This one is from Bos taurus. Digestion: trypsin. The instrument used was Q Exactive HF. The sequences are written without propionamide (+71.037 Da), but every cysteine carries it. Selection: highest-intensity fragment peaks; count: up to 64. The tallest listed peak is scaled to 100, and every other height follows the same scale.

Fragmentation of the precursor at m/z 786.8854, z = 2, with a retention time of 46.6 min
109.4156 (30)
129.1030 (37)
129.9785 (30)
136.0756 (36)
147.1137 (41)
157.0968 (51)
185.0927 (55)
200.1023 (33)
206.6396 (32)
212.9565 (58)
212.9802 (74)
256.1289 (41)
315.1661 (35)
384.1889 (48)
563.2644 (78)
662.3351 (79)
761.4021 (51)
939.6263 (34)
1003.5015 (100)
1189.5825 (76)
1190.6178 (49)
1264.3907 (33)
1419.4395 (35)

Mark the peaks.
y9 1003.5015, y6 662.3351, y5 563.2644, y10 1189.5825, b2 185.0927, a2 157.0968, y7 761.4021, b4 384.1889, y1 147.1137, b3 256.1289, y1-18 129.1030, int. AQ 200.1023

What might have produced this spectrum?
SPAQWNQVVSEAEK, 99%

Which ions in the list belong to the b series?
b2, b3 and b4.

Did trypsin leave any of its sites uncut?
None.

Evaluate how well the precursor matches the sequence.
The error is -1.1 ppm relative to the theoretical m/z of 786.8863.

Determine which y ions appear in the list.
y1, y5, y6, y7, y9 and y10.